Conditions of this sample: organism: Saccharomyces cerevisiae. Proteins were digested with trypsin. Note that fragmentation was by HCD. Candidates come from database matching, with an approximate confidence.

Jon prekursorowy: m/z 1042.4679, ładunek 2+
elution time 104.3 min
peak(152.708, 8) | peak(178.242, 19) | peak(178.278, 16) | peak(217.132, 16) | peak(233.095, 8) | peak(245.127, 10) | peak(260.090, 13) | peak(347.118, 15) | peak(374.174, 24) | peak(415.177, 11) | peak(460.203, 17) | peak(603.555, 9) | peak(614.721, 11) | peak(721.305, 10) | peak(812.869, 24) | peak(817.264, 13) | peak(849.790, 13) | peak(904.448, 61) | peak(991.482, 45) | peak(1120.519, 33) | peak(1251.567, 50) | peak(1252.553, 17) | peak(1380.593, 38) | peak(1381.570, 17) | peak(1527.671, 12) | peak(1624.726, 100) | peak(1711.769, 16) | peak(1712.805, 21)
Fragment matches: y7 (904.448) | y8 +S (991.482) | y9 +E (1120.519) | y10 +M (1251.567) | y11 +E (1380.593) | y12 +F (1527.671) | y13 +P (1624.726) | y13²⁺ (812.869) | y14 +S (1711.769) | b3 +GSD (260.090) | b5 +LS (460.203) | internal PF-CO (217.132) | internal PF (245.127)
Shortlist:
1) GSDLSPFEMESPLFEENR - confident, 99%
PTMs: none
Chemical formula: C90H134N22O33S
Theoretical neutral mass: 2082.9204 Da
Mass error: +0.4 ppm
Intensity explained: 67%
Bond coverage: 9 of 17
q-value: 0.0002
Order not fixed by the main ion series: G1-D3, P12-R18